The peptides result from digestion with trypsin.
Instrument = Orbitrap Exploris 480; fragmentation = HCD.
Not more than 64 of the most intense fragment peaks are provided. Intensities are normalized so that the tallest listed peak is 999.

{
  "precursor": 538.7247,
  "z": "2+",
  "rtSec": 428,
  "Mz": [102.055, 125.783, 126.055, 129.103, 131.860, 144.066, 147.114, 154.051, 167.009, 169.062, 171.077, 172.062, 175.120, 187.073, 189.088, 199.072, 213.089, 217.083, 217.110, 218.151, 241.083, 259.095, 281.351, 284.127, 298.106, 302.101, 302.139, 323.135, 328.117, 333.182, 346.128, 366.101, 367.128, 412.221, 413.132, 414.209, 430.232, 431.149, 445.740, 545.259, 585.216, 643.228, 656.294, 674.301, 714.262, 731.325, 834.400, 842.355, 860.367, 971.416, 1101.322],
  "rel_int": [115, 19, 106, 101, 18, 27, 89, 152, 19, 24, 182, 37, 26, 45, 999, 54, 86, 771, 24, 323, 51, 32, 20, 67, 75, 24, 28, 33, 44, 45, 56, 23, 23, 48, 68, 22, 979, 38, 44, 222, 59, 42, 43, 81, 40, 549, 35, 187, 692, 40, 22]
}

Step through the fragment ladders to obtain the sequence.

The precursor at m/z 538.7247 with charge 2+ has a neutral mass of 1075.435 Da.

y ladder from the C-terminus, baseline water + proton = 19.018:
y1 147.114: +128.096 = K
y2 218.151: +71.037 = A
y3 333.182: +115.031 = D
y4 430.232: +97.050 = P
y5 545.259: +115.027 = D
y6 674.301: +129.042 = E
y7 731.325: +57.024 = G
y8 860.367: +129.042 = E
Intact peptide (MH+) less the final y ion: 216.08 = tentatively C + L/I, or D + T, or E + S, order unknown

b-ion series, N-terminus onward, starting at 1.007 (a proton):
b2 217.083: +216.076 = tentatively C + L/I, or D + T, or E + S, order unknown
b3 346.128: +129.045 = E

These steps get as far as [gap 216.076]EGEDPDAK, leaving the gaps open.

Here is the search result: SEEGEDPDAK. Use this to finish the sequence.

216.076: SE, 216.075 by calculation
The whole peptide comes to 1075.431 Da, against 1075.435 measured.

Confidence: very strong
Identified fragments: imm. E = 102.055, y1-H2O+ = 129.103, y1+ = 147.114, internal EG-H2O = 169.062, internal EG = 187.073, a2+ = 189.088, b2-H2O+ = 199.072, internal DP = 213.089, b2+ = 217.083, y2+ = 218.151, internal EE-H2O = 241.083, internal EE = 259.095, internal PDA = 284.127, internal GED = 302.101, b3-H2O+ = 328.117, y3+ = 333.182, b3+ = 346.128, y4-H2O+ = 412.221, y4+ = 430.232, y5+ = 545.259, y6-H2O+ = 656.294, y6+ = 674.301, y7+ = 731.325, y8-H2O+ = 842.355, y8+ = 860.367